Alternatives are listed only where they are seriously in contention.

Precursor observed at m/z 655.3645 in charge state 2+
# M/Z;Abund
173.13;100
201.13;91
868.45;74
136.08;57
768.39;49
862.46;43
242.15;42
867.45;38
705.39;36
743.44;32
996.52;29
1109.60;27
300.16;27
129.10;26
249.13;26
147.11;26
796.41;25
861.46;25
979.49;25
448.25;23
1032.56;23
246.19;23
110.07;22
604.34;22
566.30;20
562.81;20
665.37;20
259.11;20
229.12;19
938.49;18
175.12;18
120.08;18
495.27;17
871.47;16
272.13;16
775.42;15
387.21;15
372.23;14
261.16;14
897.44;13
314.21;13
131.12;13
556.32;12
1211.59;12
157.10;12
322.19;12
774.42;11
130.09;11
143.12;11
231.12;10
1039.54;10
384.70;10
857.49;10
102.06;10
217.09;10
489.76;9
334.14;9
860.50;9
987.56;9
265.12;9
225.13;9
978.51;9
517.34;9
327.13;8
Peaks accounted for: 129.10 y1-H2O+; 130.09 y1-NH3+; 136.08 immonium Y; 147.11 y1+; 173.13 a2+; 201.13 b2+; 242.15 internal IQ; 246.19 y2+; 265.12 internal YT; 314.21 b3+; 448.25 y4+; 489.76 y9-H2O++; 604.34 y6+; 705.39 y7+; 868.45 y8+; 978.51 y9-H2O+; 979.49 y9-NH3+; 996.52 y9+; 1109.60 y10+
Top candidate: SIIQYTGVSDVK (confidence 99%)
Elemental formula: C58H96N14O20 | Monoisotopic mass: 1308.6925 Da | Precursor error: +16.7 ppm | Bond coverage: 8 of 11 | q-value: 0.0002 | Protein match: Aspartyl/glutamyl-tRNA(Asn/Gln) amidotransferase subunit B (gatB, A0A1D2LXJ6) | Organism: Brochothrix thermosphacta
Likely interfering peptide: VGDTAAMVASFNK, 2+, precursor 655.83. Ions: 157.10 b2+; 261.16 y2+; 272.13 b3+; 495.27 y4+; 566.30 y5+; 665.37 y6+; 796.41 y7+; 867.45 y8+; 938.49 y9+; 1039.54 y10+; 1211.59 y12+

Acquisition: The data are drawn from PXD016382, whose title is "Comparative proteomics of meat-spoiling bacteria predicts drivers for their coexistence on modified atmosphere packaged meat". The digesting enzyme was trypsin. Precursors were fragmented using HCD; instrument: Q Exactive HF-X.